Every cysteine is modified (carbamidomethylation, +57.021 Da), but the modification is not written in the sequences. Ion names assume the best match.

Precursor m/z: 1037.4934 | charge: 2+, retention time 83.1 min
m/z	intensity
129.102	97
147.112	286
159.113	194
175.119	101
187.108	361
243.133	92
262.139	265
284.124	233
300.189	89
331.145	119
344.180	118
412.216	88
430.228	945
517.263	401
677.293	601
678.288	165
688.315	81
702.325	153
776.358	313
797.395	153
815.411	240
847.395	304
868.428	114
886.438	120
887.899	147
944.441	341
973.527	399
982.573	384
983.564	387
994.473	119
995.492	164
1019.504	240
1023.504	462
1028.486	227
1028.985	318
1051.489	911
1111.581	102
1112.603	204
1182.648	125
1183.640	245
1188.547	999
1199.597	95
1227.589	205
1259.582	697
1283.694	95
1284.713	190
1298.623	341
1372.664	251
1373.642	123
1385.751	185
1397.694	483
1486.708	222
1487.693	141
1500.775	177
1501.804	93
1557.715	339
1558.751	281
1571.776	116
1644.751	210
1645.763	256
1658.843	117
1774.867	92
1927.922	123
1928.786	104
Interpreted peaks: 129.102 (y1-H2O); 147.112 (y1); 159.113 (a2); 187.108 (b2); 262.139 (y2); 284.124 (PAD internal); 300.189 (b3); 412.216 (y4-H2O); 430.228 (y4); 517.263 (y5); 677.293 (y6); 702.325 (b7); 776.358 (y7); 797.395 (b8-H2O); 815.411 (b8); 847.395 (y8); 868.428 (b9-H2O); 886.438 (b9); 887.899 (y17++); 944.441 (y18++); 994.473 (y9); 1023.504 (b10); 1028.486 (parent-H2O++); 1028.985 (parent-NH3++); 1051.489 (y10); 1188.547 (y11); 1199.597 (a12); 1227.589 (b12); 1259.582 (y12); 1298.623 (b13); 1372.664 (y13); 1397.694 (b14); 1486.708 (y14); 1557.715 (b15); 1644.751 (b16); 1645.763 (b16 isotope)
Shortlist:
  SVLGCANLAHGFAVCSPADK (prob. 0.99)
Molecular formula: C88H140N26O28S2 | Monoisotopic mass: 2072.9772 Da | Mass error: -2.4 ppm | Matched intensity: 71% | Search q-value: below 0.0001 | Order not fixed by the main ion series: S1-V2, G4-A6, P17-A18

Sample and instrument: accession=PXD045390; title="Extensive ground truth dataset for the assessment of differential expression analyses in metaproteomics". Digestion enzyme: trypsin. How were the spectra acquired? On Orbitrap Exploris 480, using HCD.